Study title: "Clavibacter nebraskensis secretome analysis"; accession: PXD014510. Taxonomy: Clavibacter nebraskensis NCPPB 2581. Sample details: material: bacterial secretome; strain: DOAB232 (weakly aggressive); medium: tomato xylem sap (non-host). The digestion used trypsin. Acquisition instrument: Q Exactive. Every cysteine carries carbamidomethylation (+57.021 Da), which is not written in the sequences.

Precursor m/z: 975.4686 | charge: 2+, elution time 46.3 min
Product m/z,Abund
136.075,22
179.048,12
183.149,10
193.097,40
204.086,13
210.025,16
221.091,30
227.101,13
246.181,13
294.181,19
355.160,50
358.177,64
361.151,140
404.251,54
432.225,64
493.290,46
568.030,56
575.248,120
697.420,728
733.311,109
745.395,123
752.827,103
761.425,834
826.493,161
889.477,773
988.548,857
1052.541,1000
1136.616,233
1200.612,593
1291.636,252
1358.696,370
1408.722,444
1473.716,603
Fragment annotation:
1052.541 y10
988.548 y10-CH4SO
761.425 y7
889.477 y9
697.420 y7-CH4SO
361.151 b4-H2O
575.248 b6-H2O
733.311 b8-H2O
358.177 int PLM[+15.9949]
404.251 y4
193.097 a2
221.091 b2
136.075 Y immonium
246.181 y2
Top candidate: GYGTVDGTFYGAPLM[+15.9949]ASVK (0.90)
Mods: oxidation on M15
Elemental formula: C88H132N20O28S
Calculated monoisotopic mass: 1948.9241 Da
Mass error: -0.7 ppm
Explained intensity: 60%
Backbone bonds with an ion: 6 of 18
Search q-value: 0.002
Protein match: Sugar ABC transporter, substrate-binding protein (CMN_00826, A0AAI9EJN3)
Measured neutral mass: 1948.923 Da